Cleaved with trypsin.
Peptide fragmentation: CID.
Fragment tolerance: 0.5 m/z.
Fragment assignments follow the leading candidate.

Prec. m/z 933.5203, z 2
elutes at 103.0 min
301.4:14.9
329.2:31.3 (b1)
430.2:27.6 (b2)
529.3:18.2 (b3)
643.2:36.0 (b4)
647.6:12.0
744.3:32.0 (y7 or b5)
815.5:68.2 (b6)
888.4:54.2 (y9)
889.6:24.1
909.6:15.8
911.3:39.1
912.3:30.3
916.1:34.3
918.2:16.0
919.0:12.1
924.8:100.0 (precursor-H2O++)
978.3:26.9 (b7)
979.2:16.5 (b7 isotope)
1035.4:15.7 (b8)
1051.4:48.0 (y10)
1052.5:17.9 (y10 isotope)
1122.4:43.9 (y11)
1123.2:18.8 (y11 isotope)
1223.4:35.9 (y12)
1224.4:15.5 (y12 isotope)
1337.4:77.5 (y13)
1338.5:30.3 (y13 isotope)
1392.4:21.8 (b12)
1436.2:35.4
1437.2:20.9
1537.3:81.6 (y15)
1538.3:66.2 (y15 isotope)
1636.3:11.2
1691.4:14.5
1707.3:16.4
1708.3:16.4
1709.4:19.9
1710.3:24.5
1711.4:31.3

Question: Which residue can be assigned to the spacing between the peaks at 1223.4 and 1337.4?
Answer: The gap is 114.0, which matches asparagine (N), residue mass 114.0.

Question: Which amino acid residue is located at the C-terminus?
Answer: R, that is, arginine.

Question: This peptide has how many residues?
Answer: Residues: 16.

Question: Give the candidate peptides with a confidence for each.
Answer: {"(tmt)-VTVNTAYGSNGVSVLR": "almost certain"}

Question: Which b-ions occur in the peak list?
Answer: b1, b2, b3, b4, b6, b7, b8 and b12.

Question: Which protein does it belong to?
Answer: Neuroplastin (NPTN, Q9Y639, Homo sapiens), residues 87 to 102; number of other genes with the same peptide: 1.

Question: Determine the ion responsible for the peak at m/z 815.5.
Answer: The identity of the m/z 815.5 peak is b6: the first 6 residues (VTVNTA), charge 1+.

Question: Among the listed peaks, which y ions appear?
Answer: y9, y10, y11, y12, y13 and y15.